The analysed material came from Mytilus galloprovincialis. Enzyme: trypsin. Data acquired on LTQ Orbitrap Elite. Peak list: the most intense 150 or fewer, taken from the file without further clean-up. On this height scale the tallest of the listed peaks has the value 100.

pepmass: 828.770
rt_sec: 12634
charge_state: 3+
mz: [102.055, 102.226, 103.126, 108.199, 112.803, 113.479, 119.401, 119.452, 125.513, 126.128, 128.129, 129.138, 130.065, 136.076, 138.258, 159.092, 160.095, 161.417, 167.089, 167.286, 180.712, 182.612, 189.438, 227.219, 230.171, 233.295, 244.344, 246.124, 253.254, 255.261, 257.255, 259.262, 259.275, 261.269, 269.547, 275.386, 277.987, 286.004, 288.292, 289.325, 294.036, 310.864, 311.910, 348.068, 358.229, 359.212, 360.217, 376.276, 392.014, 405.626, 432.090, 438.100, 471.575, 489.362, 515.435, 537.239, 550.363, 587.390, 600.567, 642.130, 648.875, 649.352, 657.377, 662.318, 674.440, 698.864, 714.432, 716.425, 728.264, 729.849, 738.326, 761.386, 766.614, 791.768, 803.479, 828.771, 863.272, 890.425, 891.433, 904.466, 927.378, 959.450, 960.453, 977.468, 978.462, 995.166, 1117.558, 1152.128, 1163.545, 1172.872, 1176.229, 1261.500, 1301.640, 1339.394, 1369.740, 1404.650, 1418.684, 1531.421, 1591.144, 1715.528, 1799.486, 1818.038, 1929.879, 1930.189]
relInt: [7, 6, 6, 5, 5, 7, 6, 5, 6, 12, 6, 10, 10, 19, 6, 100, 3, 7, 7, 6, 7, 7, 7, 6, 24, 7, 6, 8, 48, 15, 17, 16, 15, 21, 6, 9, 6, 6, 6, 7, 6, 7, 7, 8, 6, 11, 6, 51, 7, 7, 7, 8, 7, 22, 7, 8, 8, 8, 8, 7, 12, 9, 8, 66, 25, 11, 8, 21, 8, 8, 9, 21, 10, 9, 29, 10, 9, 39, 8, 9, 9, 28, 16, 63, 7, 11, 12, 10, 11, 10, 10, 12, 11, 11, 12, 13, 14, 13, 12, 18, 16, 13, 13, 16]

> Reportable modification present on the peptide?
Yes, it carries a TMT 6/10/11-plex tag on the N-terminus and a TMT 6/10/11-plex tag on K17.

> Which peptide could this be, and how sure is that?
(tmt)-STEDVESWLYEIEGQLK(tmt), probability 99%

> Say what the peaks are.
E immonium = 102.06, reporter = 126.13, reporter = 128.13, reporter = 129.14, Y immonium = 136.08, W immonium = 159.09, W immonium isotope = 160.10, intact tag = 230.17, y1 = 376.28, y2 = 489.36, b4 = 662.32, y4 = 674.44, b5 = 761.39, y5 = 803.48, parent+++ = 828.77, b6 = 890.43, b6 isotope = 891.43, b7-H2O = 959.45, b7-H2O isotope = 960.45, b7 = 977.47, b8 = 1163.55

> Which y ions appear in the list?
y1, y2, y4 and y5.

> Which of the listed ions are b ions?
b4, b5, b6, b7 and b8.

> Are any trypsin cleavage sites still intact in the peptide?
Missed cleavages: none.